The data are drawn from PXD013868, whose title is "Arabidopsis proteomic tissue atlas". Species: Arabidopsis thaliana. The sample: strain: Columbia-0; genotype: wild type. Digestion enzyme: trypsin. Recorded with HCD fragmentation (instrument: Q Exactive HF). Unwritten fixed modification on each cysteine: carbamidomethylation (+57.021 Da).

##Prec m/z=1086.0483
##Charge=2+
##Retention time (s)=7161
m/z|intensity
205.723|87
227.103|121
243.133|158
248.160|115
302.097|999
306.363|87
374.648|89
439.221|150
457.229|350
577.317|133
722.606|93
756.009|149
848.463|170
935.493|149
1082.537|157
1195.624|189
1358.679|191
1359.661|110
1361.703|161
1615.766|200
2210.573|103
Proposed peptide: ELVDVEQYLM(ox)SGTLSEITK
Confidence: 0.99
Error: +4.8 ppm; Intensity explained: 50%; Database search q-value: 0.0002
Assigned peaks: 457.229 b_4+, 1615.766 y_14+, 1358.679 y_12+, 1195.624 y_11+, 848.463 y_8+, 243.133 b_2+, 1082.537 y_10+, 439.221 b_4-H2O+, 935.493 y_9+, 577.317 y_5+, 248.160 y_2+